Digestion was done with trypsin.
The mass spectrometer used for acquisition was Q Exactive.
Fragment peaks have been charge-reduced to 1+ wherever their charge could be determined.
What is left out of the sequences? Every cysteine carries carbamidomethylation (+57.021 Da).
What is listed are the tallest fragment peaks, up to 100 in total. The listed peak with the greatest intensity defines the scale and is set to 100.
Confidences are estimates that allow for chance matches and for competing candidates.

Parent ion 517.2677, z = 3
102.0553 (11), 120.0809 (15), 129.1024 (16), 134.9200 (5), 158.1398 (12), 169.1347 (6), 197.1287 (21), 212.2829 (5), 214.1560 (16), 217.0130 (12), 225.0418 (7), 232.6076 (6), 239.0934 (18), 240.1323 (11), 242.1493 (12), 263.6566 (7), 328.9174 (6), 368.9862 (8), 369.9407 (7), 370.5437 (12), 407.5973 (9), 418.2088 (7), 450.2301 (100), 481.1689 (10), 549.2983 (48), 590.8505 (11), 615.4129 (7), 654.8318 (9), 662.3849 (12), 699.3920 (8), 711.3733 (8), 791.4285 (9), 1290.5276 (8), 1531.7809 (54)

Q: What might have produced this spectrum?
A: QLEMEKEIVSSTR
Confidence in the match: 99%

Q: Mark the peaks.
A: immonium E 102.0553 | a2 214.1560 | b2 242.1493 | y4 450.2301 | y5 549.2983 | y11++ 654.8318 | y6 662.3849 | y12++ 711.3733 | y7 791.4285

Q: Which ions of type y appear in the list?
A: y4, y5, y6, y7, y11 and y12.

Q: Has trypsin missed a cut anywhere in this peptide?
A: 1, C-terminal to K6.

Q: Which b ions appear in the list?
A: b2.